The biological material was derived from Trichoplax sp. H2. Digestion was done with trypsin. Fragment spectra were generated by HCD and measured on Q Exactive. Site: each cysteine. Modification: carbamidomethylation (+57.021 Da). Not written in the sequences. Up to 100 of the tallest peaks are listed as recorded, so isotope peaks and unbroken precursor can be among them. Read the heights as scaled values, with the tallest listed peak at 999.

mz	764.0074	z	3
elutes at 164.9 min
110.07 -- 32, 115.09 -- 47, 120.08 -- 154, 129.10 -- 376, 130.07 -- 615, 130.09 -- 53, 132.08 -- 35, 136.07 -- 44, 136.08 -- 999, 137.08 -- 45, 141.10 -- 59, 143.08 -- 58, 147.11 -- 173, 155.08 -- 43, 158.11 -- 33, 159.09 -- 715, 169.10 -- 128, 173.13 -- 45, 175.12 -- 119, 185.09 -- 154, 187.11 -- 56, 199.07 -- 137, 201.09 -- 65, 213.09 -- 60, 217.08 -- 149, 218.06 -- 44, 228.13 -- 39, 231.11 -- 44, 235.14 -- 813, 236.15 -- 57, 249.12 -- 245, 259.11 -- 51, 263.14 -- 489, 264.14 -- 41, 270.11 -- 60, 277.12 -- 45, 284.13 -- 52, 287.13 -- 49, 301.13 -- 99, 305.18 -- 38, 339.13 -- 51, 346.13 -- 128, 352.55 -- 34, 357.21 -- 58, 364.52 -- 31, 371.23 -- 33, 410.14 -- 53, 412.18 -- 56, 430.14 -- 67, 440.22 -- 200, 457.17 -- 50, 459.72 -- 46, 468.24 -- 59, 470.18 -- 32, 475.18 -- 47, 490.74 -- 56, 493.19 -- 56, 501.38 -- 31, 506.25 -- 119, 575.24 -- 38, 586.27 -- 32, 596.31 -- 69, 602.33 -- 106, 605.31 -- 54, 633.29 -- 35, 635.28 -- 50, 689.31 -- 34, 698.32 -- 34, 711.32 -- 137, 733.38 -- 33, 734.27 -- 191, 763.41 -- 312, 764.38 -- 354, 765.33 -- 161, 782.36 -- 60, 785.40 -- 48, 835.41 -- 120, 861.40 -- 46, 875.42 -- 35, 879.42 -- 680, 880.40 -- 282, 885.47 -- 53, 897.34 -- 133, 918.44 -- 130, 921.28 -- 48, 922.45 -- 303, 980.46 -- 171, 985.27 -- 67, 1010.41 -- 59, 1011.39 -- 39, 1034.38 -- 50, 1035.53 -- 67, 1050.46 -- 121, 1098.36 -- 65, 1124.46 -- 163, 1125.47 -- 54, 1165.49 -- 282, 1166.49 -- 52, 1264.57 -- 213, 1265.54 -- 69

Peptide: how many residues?
Length: 19 residues.

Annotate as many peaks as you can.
{"147.11": "y(1)+", "305.18": "y(3)+", "468.24": "y(4)+", "596.31": "y(5)+", "711.32": "y(6)+", "782.36": "y(7)+", "879.42": "y(8)+", "440.22": "y(8)++", "980.46": "y(9)+", "490.74": "y(9)++", "734.27": "b(6)+", "897.34": "b(7)+", "1010.41": "b(8)+", "1124.46": "b(9)+", "129.10": "y(1)-H2O+", "130.09": "y(1)-NH3+", "861.40": "y(8)-H2O+", "136.07": "b(2)-H2O++", "301.13": "b(5)-H2O++", "412.18": "PADQ internal", "575.24": "PADQY internal", "136.08": "immonium Y", "159.09": "immonium W", "137.08": "immonium Y 13C", "1125.47": "b(9)+ 13C"}

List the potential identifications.
KCSENDYINWTPADQYGTK (confident)

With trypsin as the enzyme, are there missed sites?
Missed after K1; count 1.

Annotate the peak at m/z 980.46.
The peak at m/z 980.46 comes from y(9)+, that is, the last 9 residues (TPADQYGTK), charge 1+.

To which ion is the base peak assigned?
m/z: 136.08 | Ion: immonium Y | Description: the immonium ion of tyrosine